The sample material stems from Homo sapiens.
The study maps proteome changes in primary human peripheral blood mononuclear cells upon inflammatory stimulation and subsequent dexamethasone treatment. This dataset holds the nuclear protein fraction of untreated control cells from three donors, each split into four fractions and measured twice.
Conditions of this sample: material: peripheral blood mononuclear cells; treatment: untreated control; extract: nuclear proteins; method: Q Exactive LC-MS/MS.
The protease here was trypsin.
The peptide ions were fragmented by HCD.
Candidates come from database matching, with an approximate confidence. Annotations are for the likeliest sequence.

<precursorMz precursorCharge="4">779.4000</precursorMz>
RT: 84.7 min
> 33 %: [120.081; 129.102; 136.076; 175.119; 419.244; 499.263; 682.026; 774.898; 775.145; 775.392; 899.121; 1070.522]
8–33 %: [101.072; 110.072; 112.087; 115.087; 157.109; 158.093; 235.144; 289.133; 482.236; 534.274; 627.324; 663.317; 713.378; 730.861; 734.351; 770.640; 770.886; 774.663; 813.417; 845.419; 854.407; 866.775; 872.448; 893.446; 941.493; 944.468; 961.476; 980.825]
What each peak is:
y1 +R	175.119
y3 +IM	419.244
y4 +D	534.274
y5 +E	663.317
y6 +A	734.351
y8 +NL	961.476
y12(2+)	730.861
y17(3+)	682.026
y22(3+)	872.448
b4	499.263
b5 +Q	627.324
b9	1070.522
b12(2+) +KAR	713.378
b16(2+)	941.493
b23(3+)	899.121
y1-18	157.109
y1-17	158.093
y2-17	289.133
b4-17	482.236
p-17(4+)	774.898
imm(Q)	101.072
imm(R-17)	112.087
p-17(4+) M+1	775.145
p-17(4+) M+2	775.392
Proposed peptide: RQVDQLTNDKARVEVERDNLAEDIMR at M+1 - 90%
Modified residues: none; Calculated monoisotopic mass: 3112.5684 Da; Backbone bonds with an ion: 12 of 25; Species: Homo sapiens